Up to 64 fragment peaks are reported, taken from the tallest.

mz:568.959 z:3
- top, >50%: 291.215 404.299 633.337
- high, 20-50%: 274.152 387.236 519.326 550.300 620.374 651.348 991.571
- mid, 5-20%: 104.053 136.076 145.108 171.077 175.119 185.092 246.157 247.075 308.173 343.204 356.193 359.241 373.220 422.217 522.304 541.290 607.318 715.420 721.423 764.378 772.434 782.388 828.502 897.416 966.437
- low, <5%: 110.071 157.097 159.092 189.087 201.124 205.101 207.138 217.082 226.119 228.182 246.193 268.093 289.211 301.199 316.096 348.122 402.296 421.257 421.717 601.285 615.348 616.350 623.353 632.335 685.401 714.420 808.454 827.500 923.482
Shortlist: {"[+144.1021]-EIYTMDSTTDIK[+144.1021]": "99%"}
Elemental formula: C68[13C]6H121N15[15N]2O26S
Calculated mass: 1703.8531 Da
Bonds covered: 11 of 11
Source protein: Lysosome-associated membrane glycoprotein 1 (Lamp1, P11438)
Protein positions: 129-140
Protein's organism: Mus musculus
Order not fixed by the main ion series: none
Fragment ions: 104.053 [imm. M] | 136.076 [imm. Y] | 145.108 [tag ion] | 171.077 [ST-H2O internal] | 189.087 [ST internal] | 217.082 [TD internal] | 246.157 [a1+] | 247.075 [MD internal] | 274.152 [b1+] | 291.215 [y1+] | 348.122 [TMD internal] | 359.241 [a2+] | 387.236 [b2+] | 404.299 [y2+] | 519.326 [y3+] | 522.304 [a3+] | 550.300 [b3+] | 620.374 [y4+] | 623.353 [a4+] | 633.337 [b4-H2O+] | 651.348 [b4+] | 721.423 [y5+] | 764.378 [b5-H2O+] | 782.388 [b5+] | 808.454 [y6+] | 897.416 [b6+] | 923.482 [y7+] | 966.437 [b7-H2O+]

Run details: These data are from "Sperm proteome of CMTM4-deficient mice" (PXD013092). Organism: Mus musculus. Conditions of this sample: material: sperm; itraq mix: Cmtm4 knockout and wild type. The digestion used trypsin. The instrument used was Q Exactive.